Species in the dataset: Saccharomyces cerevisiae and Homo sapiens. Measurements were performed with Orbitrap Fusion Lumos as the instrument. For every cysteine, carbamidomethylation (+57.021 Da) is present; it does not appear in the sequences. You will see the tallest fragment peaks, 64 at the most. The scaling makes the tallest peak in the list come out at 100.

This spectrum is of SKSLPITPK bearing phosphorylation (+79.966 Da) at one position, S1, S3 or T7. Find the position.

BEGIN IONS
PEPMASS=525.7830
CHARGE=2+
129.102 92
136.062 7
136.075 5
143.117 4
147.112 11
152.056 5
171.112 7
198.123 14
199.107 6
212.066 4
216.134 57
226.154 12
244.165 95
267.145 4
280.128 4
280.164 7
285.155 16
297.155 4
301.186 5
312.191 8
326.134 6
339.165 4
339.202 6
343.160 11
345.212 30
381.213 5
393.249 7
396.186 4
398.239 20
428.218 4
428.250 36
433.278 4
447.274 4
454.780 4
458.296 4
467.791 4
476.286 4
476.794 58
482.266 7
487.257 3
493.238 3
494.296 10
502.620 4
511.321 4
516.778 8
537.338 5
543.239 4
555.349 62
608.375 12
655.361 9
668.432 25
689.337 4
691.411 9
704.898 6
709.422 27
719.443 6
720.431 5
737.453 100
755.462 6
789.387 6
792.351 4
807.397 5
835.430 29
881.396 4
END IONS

Fits S3, not S1: b2+ at 216.134, y8++ at 482.266 and y7+ at 835.430. A fit to y3+ at 345.212, y5+ at 555.349 and y6+ at 668.432 is obtained with S3 and not with T7. Localized to S3: SKS[Phospho]LPITPK.

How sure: very strong, 99%
Assignments:
* 129.10 = y1-H2O+
* 147.11 = y1+
* 198.12 = b2-H2O+
* 199.11 = b2-NH3+
* 216.13 = b2+
* 226.15 = y2-H2O+
* 244.17 = y2+
* 285.16 = b3-H3PO4+
* 312.19 = int. PIT
* 345.21 = y3+
* 398.24 = b4-H3PO4+
* 433.28 = y8-H3PO4++
* 458.30 = y4+
* 476.79 = precursor-H3PO4++
* 482.27 = y8++
* 516.78 = precursor-H2O++
* 537.34 = y5-H2O+
* 555.35 = y5+
* 608.38 = b6-H3PO4+
* 668.43 = y6+
* 709.42 = b7-H3PO4+
* 737.45 = y7-H3PO4+
* 789.39 = b7-H2O+
* 807.40 = b7+
* 835.43 = y7+